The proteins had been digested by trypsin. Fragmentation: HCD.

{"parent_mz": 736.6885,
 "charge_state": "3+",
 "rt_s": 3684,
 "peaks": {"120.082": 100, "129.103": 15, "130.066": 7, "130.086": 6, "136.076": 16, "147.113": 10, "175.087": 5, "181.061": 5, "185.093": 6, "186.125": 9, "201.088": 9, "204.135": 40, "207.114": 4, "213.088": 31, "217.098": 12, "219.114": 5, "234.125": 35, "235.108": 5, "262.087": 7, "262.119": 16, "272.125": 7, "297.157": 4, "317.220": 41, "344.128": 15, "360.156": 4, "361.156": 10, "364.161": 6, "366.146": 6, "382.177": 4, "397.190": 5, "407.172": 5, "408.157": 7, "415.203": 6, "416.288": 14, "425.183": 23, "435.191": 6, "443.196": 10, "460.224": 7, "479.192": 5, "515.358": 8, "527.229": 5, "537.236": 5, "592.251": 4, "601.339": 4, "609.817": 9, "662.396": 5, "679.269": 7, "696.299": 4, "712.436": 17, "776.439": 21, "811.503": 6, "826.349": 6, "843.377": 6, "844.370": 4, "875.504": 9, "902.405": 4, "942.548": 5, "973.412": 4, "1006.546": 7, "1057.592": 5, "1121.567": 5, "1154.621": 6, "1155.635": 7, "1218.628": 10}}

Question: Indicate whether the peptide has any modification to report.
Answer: Modified: yes (oxidation on M14).

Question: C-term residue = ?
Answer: That is lysine (K).

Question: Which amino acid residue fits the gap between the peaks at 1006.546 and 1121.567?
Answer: The gap amounts to 115.021; the matching residue is aspartate (D) at residue mass 115.027.

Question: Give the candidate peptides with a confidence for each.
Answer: NFYAEAFFPDMVNM[+15.9949]VVLGK
Posterior probability: 0.99

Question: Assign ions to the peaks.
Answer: 120.082 [Imm-F], 317.220 [y(3)], 204.135 [y(2)], 234.125 [a(2)], 213.088 [int(PD)], 425.183 [b(3)], 776.439 [y(7)], 712.436 [y(7)-CH4SO], 136.076 [Imm-Y], 262.119 [b(2)], 344.128 [int(PDM)], 129.103 [y(1)-H2O], 416.288 [y(4)], 361.156 [int(VNM[+15.9949])], 147.113 [y(1)], 443.196 [int(PDMV)], 1218.628 [y(11)], 875.504 [y(8)], 201.088 [int(AE)], 186.125 [y(2)-H2O], 609.817 [y(11)^2], 515.358 [y(5)], 262.087 [int(NM[+15.9949])], 272.125 [int(AEA)], 1006.546 [y(9)], 408.157 [b(3)-NH3], 460.224 [int(VNM[+15.9949]V)], 679.269 [b(6)-NH3], 826.349 [b(7)-NH3], 185.093 [int(PD-CO)], 843.377 [b(7)], 1154.621 [y(11)-CH4SO], 130.086 [y(1)-NH3], 435.191 [int(YAEA)], 811.503 [y(8)-CH4SO], 235.108 [int(YA)], 407.172 [b(3)-H2O], 942.548 [y(9)-CH4SO], 662.396 [y(6)], 1121.567 [y(10)], 219.114 [int(AF)], 479.192 [b(4)-NH3], 397.190 [a(3)], 360.156 [int(FPD)], 973.412 [b(8)-NH3], 207.114 [int(YA-CO)], 696.299 [b(6)], 382.177 [int(FYA)]

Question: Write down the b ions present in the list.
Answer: b2, b3, b6 and b7.

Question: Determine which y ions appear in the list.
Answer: y1, y2, y3, y4, y5, y6, y7, y8, y9, y10 and y11.

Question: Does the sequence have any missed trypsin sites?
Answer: No site was missed.